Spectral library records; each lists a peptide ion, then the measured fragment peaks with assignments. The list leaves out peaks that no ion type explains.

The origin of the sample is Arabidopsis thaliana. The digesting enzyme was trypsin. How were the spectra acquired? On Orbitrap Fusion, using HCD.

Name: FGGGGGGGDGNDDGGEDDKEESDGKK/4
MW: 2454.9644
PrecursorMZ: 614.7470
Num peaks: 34
120.080 61 imm(F)
129.102 28 y1-H2O
147.112 15 y1
172.072 11 GN internal
173.055 12 GD internal
177.102 12 a2
205.097 22 b2
230.077 13 ND internal
287.098 10 DGN internal
332.230 29 y3
405.187 12 a6
433.183 13 b6
472.195 24 b7-H2O
490.204 10 b7
518.254 17 y9^2
529.216 25 b8-H2O
534.286 14 y5
566.765 10 y10-H2O^2
575.768 21 y10^2
640.288 10 y11^2
662.251 20 b9
663.332 10 y6
668.798 26 y12^2
688.296 14 y13-H2O^2
697.308 100 y13^2
745.817 17 y14-H2O^2
754.821 64 y14^2
792.376 12 y7
803.334 13 y15-H2O^2
812.336 31 y15^2
812.839 40 y15^2 iso1
869.358 10 y16^2
889.355 18 y17-NH3^2
897.867 14 y17^2
Estimated probability: 99%

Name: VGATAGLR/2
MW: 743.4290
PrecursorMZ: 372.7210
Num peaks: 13
72.080 100 imm(V)
129.102 8 a2
157.097 35 b2
175.119 19 y1
230.111 7 GAT internal
328.198 9 y3-NH3
345.223 11 y3
399.232 9 y4-NH3
416.262 22 y4
517.310 26 y5
588.344 14 y6
627.357 8 y7-H2O
645.368 76 y7
Estimated probability: 99%

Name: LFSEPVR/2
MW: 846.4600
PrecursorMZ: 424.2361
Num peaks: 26
86.096 72 imm(L/I)
102.054 2 imm(E)
120.080 76 imm(F)
158.092 2 y1-NH3
169.133 5 PV-CO internal
175.119 20 y1
197.128 6 PV internal
207.113 2 FS-CO internal
217.080 2 SE internal
233.165 49 a2
235.107 2 FS internal
257.160 2 y2-NH3
261.160 8 b2
314.133 2 SEP internal
330.182 1 b3-H2O
353.229 1 y3-H2O
354.213 23 y3-NH3
358.690 2 y6-H2O^2
371.240 42 y3
482.271 2 y4-H2O
500.281 8 y4
569.307 3 y5-H2O
587.313 100 y5
716.373 7 y6-H2O
717.352 1 y6-NH3
734.379 33 y6
Estimated probability: 99%

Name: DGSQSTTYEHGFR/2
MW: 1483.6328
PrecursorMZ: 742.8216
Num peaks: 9
216.099 23 SQ internal
242.076 27 b3-H2O
260.089 25 b3
516.268 51 y4
645.309 21 y5
808.373 45 y6
909.428 64 y7
1010.472 74 y8
1097.503 100 y9
Estimated probability: 99%